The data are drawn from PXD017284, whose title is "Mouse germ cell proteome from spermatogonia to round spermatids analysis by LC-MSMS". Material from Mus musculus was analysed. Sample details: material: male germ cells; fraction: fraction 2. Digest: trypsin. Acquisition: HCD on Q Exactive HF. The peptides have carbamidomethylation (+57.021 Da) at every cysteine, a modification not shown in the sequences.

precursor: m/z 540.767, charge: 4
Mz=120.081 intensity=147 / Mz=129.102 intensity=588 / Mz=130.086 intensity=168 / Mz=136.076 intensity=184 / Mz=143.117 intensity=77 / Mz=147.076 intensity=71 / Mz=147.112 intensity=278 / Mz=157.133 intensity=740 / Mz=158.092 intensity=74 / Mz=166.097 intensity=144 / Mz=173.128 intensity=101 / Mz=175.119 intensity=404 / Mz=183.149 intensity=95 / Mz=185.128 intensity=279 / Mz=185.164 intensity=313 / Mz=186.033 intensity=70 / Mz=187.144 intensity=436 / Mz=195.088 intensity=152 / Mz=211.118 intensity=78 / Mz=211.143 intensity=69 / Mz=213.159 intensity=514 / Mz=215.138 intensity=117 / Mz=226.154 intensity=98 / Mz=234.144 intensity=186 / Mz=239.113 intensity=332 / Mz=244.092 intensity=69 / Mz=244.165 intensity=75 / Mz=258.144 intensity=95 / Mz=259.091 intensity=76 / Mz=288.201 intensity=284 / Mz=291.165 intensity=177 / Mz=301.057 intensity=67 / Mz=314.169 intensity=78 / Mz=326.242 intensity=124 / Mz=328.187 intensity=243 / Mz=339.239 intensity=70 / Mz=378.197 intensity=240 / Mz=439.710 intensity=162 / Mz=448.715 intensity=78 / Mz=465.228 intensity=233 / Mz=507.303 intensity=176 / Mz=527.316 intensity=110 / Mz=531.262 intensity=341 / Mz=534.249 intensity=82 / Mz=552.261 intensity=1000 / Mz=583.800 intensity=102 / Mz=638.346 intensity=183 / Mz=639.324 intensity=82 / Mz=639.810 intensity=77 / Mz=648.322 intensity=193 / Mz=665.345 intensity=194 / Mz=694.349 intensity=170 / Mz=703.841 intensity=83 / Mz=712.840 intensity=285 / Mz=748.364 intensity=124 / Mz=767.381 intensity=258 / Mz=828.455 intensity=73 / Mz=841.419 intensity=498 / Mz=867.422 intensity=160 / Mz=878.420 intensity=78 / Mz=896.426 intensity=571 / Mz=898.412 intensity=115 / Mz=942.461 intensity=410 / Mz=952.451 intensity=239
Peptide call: KPLSTPGFHNSEEAISSSGSK, probability 99%
Modified residues: none
Formula: C92H146N26O34
Calculated mass: 2159.0495 Da
Backbone bonds with an ion: 14 of 20
Taxon: Mus musculus
Observed mass: 2159.039 Da
Peak identities:
Mz=120.081 intensity=147 ion=immonium F / Mz=129.102 intensity=588 ion=y1-18 / Mz=130.086 intensity=168 ion=y1-17 / Mz=136.076 intensity=184 ion=unknown / Mz=143.117 intensity=77 ion=unknown / Mz=147.076 intensity=71 ion=unknown / Mz=147.112 intensity=278 ion=y1 / Mz=157.133 intensity=740 ion=unknown / Mz=158.092 intensity=74 ion=unknown / Mz=166.097 intensity=144 ion=unknown / Mz=173.128 intensity=101 ion=unknown / Mz=175.119 intensity=404 ion=unknown / Mz=183.149 intensity=95 ion=unknown / Mz=185.128 intensity=279 ion=unknown / Mz=185.164 intensity=313 ion=unknown / Mz=186.033 intensity=70 ion=unknown / Mz=187.144 intensity=436 ion=unknown / Mz=195.088 intensity=152 ion=unknown / Mz=211.118 intensity=78 ion=unknown / Mz=211.143 intensity=69 ion=unknown / Mz=213.159 intensity=514 ion=unknown / Mz=215.138 intensity=117 ion=unknown / Mz=226.154 intensity=98 ion=b2 / Mz=234.144 intensity=186 ion=y2 / Mz=239.113 intensity=332 ion=unknown / Mz=244.092 intensity=69 ion=unknown / Mz=244.165 intensity=75 ion=unknown / Mz=258.144 intensity=95 ion=unknown / Mz=259.091 intensity=76 ion=unknown / Mz=288.201 intensity=284 ion=unknown / Mz=291.165 intensity=177 ion=y3 / Mz=301.057 intensity=67 ion=unknown / Mz=314.169 intensity=78 ion=int EAI / Mz=326.242 intensity=124 ion=unknown / Mz=328.187 intensity=243 ion=unknown / Mz=339.239 intensity=70 ion=b3 / Mz=378.197 intensity=240 ion=y4 / Mz=439.710 intensity=162 ion=unknown / Mz=448.715 intensity=78 ion=unknown / Mz=465.228 intensity=233 ion=y5 / Mz=507.303 intensity=176 ion=unknown / Mz=527.316 intensity=110 ion=b5 / Mz=531.262 intensity=341 ion=unknown / Mz=534.249 intensity=82 ion=y6-18 / Mz=552.261 intensity=1000 ion=y6 / Mz=583.800 intensity=102 ion=b11^2+ / Mz=638.346 intensity=183 ion=unknown / Mz=639.324 intensity=82 ion=b12-18^2+ / Mz=639.810 intensity=77 ion=b12-17^2+ / Mz=648.322 intensity=193 ion=b12^2+ / Mz=665.345 intensity=194 ion=y7 / Mz=694.349 intensity=170 ion=unknown / Mz=703.841 intensity=83 ion=b13-18^2+ / Mz=712.840 intensity=285 ion=b13^2+ / Mz=748.364 intensity=124 ion=b14^2+ / Mz=767.381 intensity=258 ion=unknown / Mz=828.455 intensity=73 ion=b8 / Mz=841.419 intensity=498 ion=unknown / Mz=867.422 intensity=160 ion=unknown / Mz=878.420 intensity=78 ion=unknown / Mz=896.426 intensity=571 ion=unknown / Mz=898.412 intensity=115 ion=unknown / Mz=942.461 intensity=410 ion=unknown / Mz=952.451 intensity=239 ion=unknown